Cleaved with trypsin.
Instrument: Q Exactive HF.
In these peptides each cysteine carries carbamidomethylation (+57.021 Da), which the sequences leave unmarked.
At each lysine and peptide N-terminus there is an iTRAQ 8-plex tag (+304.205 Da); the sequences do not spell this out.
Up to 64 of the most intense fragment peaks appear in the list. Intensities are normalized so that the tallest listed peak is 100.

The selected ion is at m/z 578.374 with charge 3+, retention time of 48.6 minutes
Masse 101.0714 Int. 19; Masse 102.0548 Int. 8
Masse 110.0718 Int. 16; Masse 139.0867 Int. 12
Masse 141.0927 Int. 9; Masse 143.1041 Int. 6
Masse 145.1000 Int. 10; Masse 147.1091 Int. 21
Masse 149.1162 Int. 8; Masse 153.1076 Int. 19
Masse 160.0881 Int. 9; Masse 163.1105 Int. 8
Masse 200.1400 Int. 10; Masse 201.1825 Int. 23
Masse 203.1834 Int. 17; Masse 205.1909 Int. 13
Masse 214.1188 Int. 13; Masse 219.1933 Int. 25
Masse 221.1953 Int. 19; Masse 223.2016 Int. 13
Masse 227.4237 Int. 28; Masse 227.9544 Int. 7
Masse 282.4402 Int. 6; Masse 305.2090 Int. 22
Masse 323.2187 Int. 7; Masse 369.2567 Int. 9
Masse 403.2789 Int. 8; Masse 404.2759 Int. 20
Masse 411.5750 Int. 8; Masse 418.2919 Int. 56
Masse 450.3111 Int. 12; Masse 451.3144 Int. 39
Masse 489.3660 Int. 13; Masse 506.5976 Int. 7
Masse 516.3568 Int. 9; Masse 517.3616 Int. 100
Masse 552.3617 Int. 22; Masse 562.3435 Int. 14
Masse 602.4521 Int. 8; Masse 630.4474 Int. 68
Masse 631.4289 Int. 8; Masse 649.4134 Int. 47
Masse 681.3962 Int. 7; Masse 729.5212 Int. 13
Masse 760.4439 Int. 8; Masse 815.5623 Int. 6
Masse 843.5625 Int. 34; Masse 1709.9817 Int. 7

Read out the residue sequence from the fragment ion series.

The neutral mass of the precursor (m/z 578.374, 3+) is 1732.100 Da.

y ladder, read from the C-terminal end, beginning with water plus a proton (19.018):
y1 451.3144: +432.2966 = K(+304.21)
y2 552.3617: +101.0473 = T
y3 649.4134: +97.0517 = P
Intact peptide (MH+) less the final y ion: 1083.69 = a gap (residues unknown)

For the b series, read from the N-terminus and start from a proton (1.007):
b1 418.2919: +417.2846 = L/I with the terminal +304.21
b2 517.3616: +99.0697 = V
b3 630.4474: +113.0858 = L/I
b4 729.5212: +99.0738 = V
b5 843.5625: +114.0413 = N

The complement of y 649.4134 lies 241.14 from b 843.5625: a gap consistent with L/I + Q

From these steps alone: LVLVN[241.14 Da]PTK. L is written for L/I.

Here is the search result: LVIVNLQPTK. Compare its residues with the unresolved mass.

241.14: LQ, 241.143 by calculation
Total: 1732.107 Da calculated, 1732.100 Da from the precursor.

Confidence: high, 99%
Ion assignments: b2 at 517.36, b3 at 630.45, b1 at 418.29, y3 at 649.41, y1 at 451.31, b5 at 843.56, intact tag at 305.21, y2 at 552.36, imm(Q) at 101.07, a2 at 489.37, b4 at 729.52, internal-VN at 214.12, a3 at 602.45, y4-17 at 760.44, a5 at 815.56